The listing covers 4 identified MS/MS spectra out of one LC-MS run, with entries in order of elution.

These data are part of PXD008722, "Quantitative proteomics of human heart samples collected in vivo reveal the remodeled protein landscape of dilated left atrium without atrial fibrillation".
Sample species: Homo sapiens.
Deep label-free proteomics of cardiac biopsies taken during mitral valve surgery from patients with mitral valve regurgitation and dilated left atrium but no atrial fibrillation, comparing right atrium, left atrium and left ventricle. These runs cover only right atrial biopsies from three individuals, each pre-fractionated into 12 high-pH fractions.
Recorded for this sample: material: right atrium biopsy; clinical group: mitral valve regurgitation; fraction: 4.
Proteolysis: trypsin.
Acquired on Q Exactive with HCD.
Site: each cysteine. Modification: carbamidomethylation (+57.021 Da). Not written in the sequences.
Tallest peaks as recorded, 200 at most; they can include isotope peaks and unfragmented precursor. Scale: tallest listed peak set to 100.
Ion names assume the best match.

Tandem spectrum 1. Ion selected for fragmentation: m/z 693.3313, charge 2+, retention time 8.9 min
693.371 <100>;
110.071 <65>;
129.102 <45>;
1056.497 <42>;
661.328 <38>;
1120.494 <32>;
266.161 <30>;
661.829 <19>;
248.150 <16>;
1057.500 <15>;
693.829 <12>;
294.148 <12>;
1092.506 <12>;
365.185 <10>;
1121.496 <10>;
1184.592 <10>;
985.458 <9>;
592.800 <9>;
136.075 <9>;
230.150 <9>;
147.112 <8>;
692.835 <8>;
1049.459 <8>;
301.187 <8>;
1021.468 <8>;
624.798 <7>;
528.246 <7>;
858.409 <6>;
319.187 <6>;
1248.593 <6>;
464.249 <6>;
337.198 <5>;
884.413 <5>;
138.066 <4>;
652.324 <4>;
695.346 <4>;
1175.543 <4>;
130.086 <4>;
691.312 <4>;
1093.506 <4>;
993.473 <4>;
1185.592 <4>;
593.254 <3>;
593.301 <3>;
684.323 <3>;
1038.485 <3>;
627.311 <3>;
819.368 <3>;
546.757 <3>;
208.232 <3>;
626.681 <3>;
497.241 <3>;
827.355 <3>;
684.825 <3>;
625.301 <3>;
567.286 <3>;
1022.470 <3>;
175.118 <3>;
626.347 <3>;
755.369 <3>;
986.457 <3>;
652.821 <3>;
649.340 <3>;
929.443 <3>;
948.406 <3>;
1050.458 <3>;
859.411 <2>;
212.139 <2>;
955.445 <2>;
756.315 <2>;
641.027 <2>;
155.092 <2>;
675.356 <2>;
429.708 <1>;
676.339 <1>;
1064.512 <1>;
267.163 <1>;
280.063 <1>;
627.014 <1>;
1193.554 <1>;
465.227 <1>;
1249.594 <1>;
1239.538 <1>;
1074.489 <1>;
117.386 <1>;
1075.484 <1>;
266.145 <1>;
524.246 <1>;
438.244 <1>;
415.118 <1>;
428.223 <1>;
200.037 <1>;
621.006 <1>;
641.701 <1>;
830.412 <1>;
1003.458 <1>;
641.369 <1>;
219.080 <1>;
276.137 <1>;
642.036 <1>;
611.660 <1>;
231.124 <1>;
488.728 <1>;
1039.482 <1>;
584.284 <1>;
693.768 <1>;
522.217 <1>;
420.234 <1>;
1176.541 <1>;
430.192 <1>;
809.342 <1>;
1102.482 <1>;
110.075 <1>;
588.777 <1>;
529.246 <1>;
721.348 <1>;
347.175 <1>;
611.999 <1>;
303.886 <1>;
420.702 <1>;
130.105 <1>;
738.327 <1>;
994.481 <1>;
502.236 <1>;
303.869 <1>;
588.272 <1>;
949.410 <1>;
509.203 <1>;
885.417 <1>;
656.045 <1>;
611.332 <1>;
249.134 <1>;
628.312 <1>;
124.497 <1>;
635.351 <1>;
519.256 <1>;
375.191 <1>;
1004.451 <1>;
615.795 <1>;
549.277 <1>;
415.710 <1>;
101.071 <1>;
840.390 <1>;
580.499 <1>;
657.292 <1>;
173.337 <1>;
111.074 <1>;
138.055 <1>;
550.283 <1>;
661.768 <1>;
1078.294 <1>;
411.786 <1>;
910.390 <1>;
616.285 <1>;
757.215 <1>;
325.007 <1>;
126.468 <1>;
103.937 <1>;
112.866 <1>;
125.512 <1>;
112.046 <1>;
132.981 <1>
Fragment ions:
147.112 y1
294.148 y2
365.185 y3
528.246 y4
691.312 y5
819.368 y6
948.406 y7
1049.459 y8
1120.494 y9
1248.593 y10
624.798 y10++
266.161 b2
337.198 b3
438.244 b4
567.286 b5
695.346 b6
858.409 b7
429.708 b7++
1021.468 b8
1092.506 b9
546.757 b9++
1239.538 b10
129.102 y1-H2O
130.086 y1-NH3
230.150 y2-CH4SO
276.137 y2-H2O
301.187 y3-CH4SO
347.175 y3-H2O
464.249 y4-CH4SO
627.311 y5-CH4SO
755.369 y6-CH4SO
884.413 y7-CH4SO
985.458 y8-CH4SO
1056.497 y9-CH4SO
1102.482 y9-H2O
1184.592 y10-CH4SO
592.800 y10-CH4SO++
615.795 y10-H2O++
616.285 y10-NH3++
248.150 b2-H2O
249.134 b2-NH3
319.187 b3-H2O
420.234 b4-H2O
549.277 b5-H2O
840.390 b7-H2O
420.702 b7-H2O++
1003.458 b8-H2O
502.236 b8-H2O++
1074.489 b9-H2O
1175.543 b10-CH4SO
830.412 a7
993.473 a8
1064.512 a9
661.328 precursor-CH4SO++
684.323 precursor-H2O++
219.080 internal AM(+15.99)
430.192 internal ATEQ
522.217 internal TEQY
101.071 imm(Q)
110.071 imm(H)
136.075 imm(Y)
111.074 imm(H) isotope
130.105 y1-H2O isotope
267.163 b2 isotope
529.246 y4 isotope
593.301 y10-CH4SO++ isotope
625.301 y10++ isotope
628.312 y5-CH4SO isotope
661.829 precursor-CH4SO++ isotope
684.825 precursor-H2O++ isotope
859.411 b7 isotope
885.417 y7-CH4SO isotope
949.410 y7 isotope
986.457 y8-CH4SO isotope
994.481 a8 isotope
1022.470 b8 isotope
1050.458 y8 isotope
1057.500 y9-CH4SO isotope
1075.484 b9-H2O isotope
1093.506 b9 isotope
1121.496 y9 isotope
1176.541 b10-CH4SO isotope
1185.592 y10-CH4SO isotope
1249.594 y10 isotope
Putative peptide: HKATEQYYAM(+15.99)K
Probability: 0.99
Mods: oxidation on M10; Precursor mass error: +2.5 ppm; Intensity explained: 72%; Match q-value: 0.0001; Species: Homo sapiens

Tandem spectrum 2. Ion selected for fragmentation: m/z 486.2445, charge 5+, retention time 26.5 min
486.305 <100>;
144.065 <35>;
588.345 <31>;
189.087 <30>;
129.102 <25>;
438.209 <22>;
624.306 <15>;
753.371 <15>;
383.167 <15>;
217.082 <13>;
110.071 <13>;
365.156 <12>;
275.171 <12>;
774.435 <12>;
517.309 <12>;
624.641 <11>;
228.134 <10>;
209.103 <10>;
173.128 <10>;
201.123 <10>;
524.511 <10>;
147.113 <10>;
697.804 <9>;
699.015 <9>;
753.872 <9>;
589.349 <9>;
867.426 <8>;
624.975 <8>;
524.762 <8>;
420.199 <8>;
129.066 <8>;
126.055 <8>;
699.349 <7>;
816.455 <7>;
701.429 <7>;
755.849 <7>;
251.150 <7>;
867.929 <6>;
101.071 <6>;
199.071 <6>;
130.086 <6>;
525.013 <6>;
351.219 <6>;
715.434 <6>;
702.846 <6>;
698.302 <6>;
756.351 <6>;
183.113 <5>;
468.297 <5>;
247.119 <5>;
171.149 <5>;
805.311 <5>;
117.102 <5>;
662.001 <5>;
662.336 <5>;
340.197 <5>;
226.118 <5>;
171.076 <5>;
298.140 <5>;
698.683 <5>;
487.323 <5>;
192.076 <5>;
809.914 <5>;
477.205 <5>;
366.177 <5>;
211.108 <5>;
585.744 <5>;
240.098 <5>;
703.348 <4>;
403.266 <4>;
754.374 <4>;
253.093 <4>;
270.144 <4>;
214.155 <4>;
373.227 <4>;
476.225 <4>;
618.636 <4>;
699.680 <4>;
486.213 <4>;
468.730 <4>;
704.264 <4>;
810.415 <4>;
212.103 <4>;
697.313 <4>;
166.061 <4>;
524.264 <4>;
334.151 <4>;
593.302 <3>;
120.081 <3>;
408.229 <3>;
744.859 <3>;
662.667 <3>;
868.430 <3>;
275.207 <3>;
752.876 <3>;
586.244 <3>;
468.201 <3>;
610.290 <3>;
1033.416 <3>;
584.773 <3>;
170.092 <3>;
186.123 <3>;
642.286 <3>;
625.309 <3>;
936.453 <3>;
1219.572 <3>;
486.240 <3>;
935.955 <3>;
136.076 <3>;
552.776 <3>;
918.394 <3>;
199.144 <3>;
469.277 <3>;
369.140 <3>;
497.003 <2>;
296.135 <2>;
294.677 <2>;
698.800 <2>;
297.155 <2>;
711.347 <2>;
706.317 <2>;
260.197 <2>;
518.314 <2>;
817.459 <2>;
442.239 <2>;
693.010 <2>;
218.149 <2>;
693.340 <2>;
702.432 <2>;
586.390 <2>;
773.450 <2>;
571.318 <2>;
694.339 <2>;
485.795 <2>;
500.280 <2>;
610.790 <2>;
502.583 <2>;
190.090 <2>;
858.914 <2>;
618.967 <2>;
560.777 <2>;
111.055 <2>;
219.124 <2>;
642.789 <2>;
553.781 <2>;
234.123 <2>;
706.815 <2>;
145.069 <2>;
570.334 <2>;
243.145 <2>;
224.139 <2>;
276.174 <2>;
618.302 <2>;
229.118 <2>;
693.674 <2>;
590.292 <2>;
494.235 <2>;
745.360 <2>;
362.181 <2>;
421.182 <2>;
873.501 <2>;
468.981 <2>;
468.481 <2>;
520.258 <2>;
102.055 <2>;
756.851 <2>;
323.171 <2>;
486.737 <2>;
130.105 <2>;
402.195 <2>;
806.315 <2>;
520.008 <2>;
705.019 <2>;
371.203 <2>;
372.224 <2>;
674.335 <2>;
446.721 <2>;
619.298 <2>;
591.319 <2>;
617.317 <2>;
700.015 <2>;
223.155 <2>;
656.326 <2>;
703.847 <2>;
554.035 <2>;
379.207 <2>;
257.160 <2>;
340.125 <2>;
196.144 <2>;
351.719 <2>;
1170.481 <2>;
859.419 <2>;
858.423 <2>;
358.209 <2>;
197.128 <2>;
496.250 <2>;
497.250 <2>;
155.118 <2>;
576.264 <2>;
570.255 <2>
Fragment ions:
147.113 y1
218.149 y2
275.171 y3
403.266 y4
517.309 y5
588.345 y6
294.677 y6++
701.429 y7
351.219 y7++
816.455 y8
552.776 y10++
1219.572 y11
610.290 y11++
674.335 y12++
702.846 y13++
753.371 y14++
502.583 y14+++
809.914 y15++
867.426 y16++
935.955 y17++
624.306 y17+++
662.001 y18+++
217.082 b2
576.264 b15+++
129.102 y1-H2O
130.086 y1-NH3
201.123 y2-NH3
257.160 y3-H2O
500.280 y5-NH3
571.318 y6-NH3
744.859 y14-NH3++
858.423 y16-H2O++
858.914 y16-NH3++
199.071 b2-H2O
298.140 b3-H2O
189.087 a2
486.240 precursor^5
366.177 internal IHD
371.203 internal ANKG
379.207 internal QIH
402.195 internal TGKD
494.235 internal QIHD
101.071 imm(Q)
110.071 imm(H)
130.105 y1-H2O isotope
190.090 a2 isotope
276.174 y3 isotope
351.719 y7++ isotope
518.314 y5 isotope
589.349 y6 isotope
610.790 y11++ isotope
624.641 y17+++ isotope
624.975 y17+++ 2nd isotope
625.309 y17+++ 3rd isotope
662.336 y18+++ isotope
662.667 y18+++ 2nd isotope
702.432 y7 isotope
703.348 y13++ isotope
703.847 y13++ 2nd isotope
745.360 y14-NH3++ isotope
753.872 y14++ isotope
754.374 y14++ 2nd isotope
810.415 y15++ isotope
817.459 y8 isotope
859.419 y16-NH3++ isotope
867.929 y16++ isotope
868.430 y16++ 2nd isotope
936.453 y17++ isotope
Putative peptide: DTVQIHDITGKDCQDIANKGAK
Probability: 0.99
Mods: only the fixed ones; Precursor mass error: +0.1 ppm; Intensity explained: 39%; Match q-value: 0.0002; Species: Homo sapiens

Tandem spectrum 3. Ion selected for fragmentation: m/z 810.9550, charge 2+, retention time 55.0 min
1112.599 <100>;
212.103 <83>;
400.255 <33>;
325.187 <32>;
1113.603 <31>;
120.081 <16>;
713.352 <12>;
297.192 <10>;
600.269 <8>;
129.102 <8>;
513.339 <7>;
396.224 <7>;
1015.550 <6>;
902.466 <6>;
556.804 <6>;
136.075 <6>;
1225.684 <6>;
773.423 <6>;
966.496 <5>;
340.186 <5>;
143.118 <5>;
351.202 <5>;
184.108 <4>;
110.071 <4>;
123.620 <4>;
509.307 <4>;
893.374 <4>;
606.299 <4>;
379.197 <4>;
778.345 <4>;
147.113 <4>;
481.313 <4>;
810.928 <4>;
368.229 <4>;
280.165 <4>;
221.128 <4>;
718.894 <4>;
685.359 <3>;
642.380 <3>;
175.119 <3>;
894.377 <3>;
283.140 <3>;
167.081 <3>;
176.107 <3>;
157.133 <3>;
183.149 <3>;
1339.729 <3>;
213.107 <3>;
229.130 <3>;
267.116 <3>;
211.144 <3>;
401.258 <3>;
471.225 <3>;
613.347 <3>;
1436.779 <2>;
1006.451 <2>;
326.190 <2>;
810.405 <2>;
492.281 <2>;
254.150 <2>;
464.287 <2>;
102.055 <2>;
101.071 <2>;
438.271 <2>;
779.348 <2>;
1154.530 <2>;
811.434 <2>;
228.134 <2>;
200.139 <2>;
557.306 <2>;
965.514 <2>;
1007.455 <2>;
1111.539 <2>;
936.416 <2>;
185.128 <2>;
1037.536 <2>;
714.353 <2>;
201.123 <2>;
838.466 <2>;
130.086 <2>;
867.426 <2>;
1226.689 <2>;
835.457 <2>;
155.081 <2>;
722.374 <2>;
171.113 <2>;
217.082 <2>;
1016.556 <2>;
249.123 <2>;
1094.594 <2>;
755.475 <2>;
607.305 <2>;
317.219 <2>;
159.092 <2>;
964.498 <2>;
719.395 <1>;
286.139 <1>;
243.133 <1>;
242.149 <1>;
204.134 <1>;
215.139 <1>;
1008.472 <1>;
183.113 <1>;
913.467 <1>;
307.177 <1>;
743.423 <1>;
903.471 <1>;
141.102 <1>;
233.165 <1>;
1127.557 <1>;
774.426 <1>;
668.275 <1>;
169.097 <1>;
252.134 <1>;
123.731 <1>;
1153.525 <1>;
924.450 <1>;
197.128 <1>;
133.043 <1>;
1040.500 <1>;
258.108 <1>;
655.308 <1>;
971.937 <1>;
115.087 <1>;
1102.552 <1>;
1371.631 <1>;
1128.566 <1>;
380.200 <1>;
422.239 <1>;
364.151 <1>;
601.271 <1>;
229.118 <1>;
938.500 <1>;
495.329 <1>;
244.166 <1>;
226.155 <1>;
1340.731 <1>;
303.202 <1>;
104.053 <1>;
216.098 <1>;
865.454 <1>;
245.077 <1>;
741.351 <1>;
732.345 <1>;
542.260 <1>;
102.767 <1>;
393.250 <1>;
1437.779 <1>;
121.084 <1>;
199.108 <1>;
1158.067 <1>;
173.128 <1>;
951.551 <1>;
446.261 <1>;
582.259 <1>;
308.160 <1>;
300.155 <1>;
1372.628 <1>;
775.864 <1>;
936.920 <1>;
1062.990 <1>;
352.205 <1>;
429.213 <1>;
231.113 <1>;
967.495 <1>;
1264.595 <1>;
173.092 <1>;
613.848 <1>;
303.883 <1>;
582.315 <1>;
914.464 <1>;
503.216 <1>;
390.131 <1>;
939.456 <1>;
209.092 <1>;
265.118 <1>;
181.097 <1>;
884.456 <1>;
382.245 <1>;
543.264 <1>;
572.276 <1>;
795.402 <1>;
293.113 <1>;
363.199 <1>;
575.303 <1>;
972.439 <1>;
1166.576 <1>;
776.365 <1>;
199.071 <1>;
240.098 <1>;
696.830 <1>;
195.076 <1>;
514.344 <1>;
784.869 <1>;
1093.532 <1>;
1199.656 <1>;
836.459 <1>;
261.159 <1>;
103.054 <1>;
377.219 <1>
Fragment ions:
147.113 y1
303.202 y3
400.255 y4
513.339 y5
642.380 y6
773.423 y7
902.466 y8
1015.550 y9
1112.599 y10
556.804 y10++
1225.684 y11
613.347 y11++
1339.729 y12
1436.779 y13
718.894 y13++
185.128 b2
396.224 b4
509.307 b5
129.102 y1-H2O
130.086 y1-NH3
382.245 y4-H2O
884.456 y8-H2O
1094.594 y10-H2O
379.197 b4-NH3
492.281 b5-NH3
157.133 a2
368.229 a4
481.313 a5
254.150 internal PGV
283.140 internal APN
325.187 internal PNI
340.186 internal PLE
390.131 internal EME
422.239 internal PNIP
438.271 internal NIPL
471.225 internal PLEM
503.216 internal LEME
600.269 internal PLEME
713.352 internal PLEMEL
102.055 imm(E)
104.053 imm(M)
326.190 internal PNI isotope
380.200 b4-NH3 isotope
401.258 y4 isotope
514.344 y5 isotope
557.306 y10++ isotope
601.271 internal PLEME isotope
613.848 y11++ isotope
714.353 internal PLEMEL isotope
719.395 y13++ isotope
774.426 y7 isotope
903.471 y8 isotope
1016.556 y9 isotope
1113.603 y10 isotope
1226.689 y11 isotope
1340.731 y12 isotope
1437.779 y13 isotope
Putative peptide: LAPNIPLEMELPGVK
Probability: 0.99
Mods: none; Precursor mass error: -0.1 ppm; Intensity explained: 51%; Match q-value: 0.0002; Species: Homo sapiens

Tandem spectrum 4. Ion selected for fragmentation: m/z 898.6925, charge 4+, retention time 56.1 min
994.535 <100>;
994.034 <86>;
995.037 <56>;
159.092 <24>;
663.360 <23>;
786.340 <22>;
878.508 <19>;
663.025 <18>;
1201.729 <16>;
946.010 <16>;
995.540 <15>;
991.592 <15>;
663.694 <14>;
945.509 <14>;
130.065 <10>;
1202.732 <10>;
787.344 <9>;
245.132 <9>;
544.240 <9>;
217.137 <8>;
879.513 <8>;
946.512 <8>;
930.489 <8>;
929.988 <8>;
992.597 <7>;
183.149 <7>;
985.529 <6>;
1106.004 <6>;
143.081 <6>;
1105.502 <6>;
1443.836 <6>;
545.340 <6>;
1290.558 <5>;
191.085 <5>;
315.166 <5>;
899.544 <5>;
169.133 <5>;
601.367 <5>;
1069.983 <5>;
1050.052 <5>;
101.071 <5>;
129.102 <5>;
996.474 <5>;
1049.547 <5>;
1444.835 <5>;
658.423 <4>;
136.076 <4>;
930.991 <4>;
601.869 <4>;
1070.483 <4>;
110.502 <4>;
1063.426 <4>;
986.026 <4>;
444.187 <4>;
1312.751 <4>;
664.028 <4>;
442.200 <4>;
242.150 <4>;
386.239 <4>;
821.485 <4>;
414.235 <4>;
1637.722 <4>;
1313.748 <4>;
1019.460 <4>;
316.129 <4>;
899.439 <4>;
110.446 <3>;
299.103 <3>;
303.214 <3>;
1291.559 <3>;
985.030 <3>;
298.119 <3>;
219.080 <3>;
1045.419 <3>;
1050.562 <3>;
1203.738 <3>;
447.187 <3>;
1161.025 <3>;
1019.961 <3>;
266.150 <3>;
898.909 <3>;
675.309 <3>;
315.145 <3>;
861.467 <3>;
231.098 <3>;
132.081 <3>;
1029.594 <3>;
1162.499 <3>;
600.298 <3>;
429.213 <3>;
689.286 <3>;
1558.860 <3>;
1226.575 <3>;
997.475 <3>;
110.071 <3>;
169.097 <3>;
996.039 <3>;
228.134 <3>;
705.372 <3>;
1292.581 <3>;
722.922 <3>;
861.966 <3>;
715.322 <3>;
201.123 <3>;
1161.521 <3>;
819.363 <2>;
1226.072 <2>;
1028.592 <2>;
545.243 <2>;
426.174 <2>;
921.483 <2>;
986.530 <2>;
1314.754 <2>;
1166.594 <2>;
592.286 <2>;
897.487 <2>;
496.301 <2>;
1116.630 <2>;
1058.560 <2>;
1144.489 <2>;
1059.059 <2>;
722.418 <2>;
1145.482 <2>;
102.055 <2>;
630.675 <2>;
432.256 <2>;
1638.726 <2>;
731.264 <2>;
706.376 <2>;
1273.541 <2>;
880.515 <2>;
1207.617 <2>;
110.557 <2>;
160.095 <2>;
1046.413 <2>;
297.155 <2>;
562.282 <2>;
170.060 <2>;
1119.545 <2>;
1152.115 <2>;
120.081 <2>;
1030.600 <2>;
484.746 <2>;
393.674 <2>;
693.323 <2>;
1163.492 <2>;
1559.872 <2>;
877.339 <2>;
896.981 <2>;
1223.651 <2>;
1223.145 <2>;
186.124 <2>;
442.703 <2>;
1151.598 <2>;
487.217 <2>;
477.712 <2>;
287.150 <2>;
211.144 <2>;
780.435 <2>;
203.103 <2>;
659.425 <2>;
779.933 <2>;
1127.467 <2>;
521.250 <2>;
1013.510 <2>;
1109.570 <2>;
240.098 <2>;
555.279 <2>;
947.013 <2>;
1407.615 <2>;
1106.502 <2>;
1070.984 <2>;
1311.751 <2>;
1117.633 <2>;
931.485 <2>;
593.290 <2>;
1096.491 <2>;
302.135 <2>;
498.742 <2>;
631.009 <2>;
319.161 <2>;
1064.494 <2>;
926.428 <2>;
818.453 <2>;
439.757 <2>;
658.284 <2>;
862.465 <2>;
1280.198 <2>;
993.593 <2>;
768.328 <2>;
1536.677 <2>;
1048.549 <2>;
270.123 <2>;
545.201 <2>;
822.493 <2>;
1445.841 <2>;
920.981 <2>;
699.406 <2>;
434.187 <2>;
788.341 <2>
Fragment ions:
303.214 y2
432.256 y3
545.340 y4
658.423 y5
821.485 y6
878.508 y7
439.757 y7++
991.592 y8
496.301 y8++
1201.729 y10
601.367 y10++
1443.836 y13
722.418 y13++
1558.860 y14
779.933 y14++
861.467 y15++
896.981 y16++
945.509 y17++
630.675 y17+++
994.034 y18++
663.025 y18+++
1058.560 y19++
1151.598 y20++
201.123 b2
315.166 b3
414.235 b4
600.298 b6
715.322 b7
1063.426 b10
1162.499 b11
1290.558 b12
129.102 y1-H2O
1312.751 y11-NH3
985.030 y18-H2O++
985.529 y18-NH3++
1049.547 y19-H2O++
297.155 b3-H2O
1045.419 b10-H2O
1144.489 b11-H2O
1273.541 b12-NH3
386.239 a4
169.097 internal PA
183.149 internal PI-CO
211.144 internal PI
228.134 internal VQ
266.150 internal PPA
287.150 internal QW-CO
298.119 internal WE-H2O
315.145 internal QW
316.129 internal WE
426.174 internal QWE-H2O
429.213 internal PPAY
444.187 internal QWE
447.187 internal PAYD
544.240 internal PPAYD
101.071 imm(Q)
102.055 imm(E)
136.076 imm(Y)
159.092 imm(W)
160.095 imm(W) isotope
545.243 internal PPAYD isotope
601.869 y10++ isotope
631.009 y17+++ isotope
659.425 y5 isotope
663.360 y18+++ isotope
663.694 y18+++ 2nd isotope
664.028 y18+++ 3rd isotope
722.922 y13++ isotope
780.435 y14++ isotope
822.493 y6 isotope
861.966 y15++ isotope
862.465 y15++ 2nd isotope
879.513 y7 isotope
880.515 y7 2nd isotope
897.487 y16++ isotope
946.010 y17++ isotope
946.512 y17++ 2nd isotope
947.013 y17++ 3rd isotope
986.026 y18-NH3++ isotope
986.530 y18-NH3++ 2nd isotope
992.597 y8 isotope
993.593 y8 2nd isotope
994.535 y18++ isotope
995.037 y18++ 2nd isotope
995.540 y18++ 3rd isotope
1050.052 y19-H2O++ isotope
1050.562 y19-H2O++ 2nd isotope
1059.059 y19++ isotope
1202.732 y10 isotope
1203.738 y10 2nd isotope
1291.559 b12 isotope
1313.748 y11-NH3 isotope
1314.754 y11-NH3 2nd isotope
1444.835 y13 isotope
1445.841 y13 2nd isotope
1559.872 y14 isotope
Putative peptide: ISNVGEDSCTVQWEPPAYDGGQPILGYILERK
Probability: 0.99
Mods: only the fixed ones; Precursor mass error: +1.6 ppm; Intensity explained: 68%; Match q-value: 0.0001; Species: Homo sapiens